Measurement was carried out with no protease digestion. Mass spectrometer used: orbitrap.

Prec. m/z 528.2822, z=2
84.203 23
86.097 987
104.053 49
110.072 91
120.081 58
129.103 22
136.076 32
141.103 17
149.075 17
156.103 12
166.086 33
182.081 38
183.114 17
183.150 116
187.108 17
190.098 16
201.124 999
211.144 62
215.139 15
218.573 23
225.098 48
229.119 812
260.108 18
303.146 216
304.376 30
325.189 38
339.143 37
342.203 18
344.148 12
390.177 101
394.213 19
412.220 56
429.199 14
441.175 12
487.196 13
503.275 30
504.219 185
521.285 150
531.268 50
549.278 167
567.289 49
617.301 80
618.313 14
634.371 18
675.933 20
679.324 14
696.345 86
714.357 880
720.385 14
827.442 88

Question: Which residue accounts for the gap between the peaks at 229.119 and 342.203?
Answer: It works out to 113.084, which fits leucine or isoleucine (L/I) (residue mass 113.084).

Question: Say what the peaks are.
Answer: 86.097 Imm-L/I; 110.072 Imm-H; 120.081 Imm-F; 166.086 y1; 183.150 internal-IP-28; 201.124 a2; 211.144 internal-IP; 225.098 internal-SH; 229.119 b2; 303.146 y2; 325.189 internal-PIN; 339.143 internal-NSH; 342.203 b3; 390.177 y3; 412.220 internal-PINS; 487.196 y4-17; 504.219 y4; 549.278 internal-PINSH; 617.301 y5; 696.345 y6-18; 714.357 y6; 827.442 y7

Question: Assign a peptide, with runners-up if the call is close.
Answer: DIIPINSHF (99%)

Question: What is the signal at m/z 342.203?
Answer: The ion observed at m/z 342.203 is b3. It represents the first 3 residues (DII), charge 1+.

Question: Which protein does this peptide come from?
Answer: Inositol polyphosphate 5-phosphatase OCRL (OCRL, Q01968), residues 54 to 62.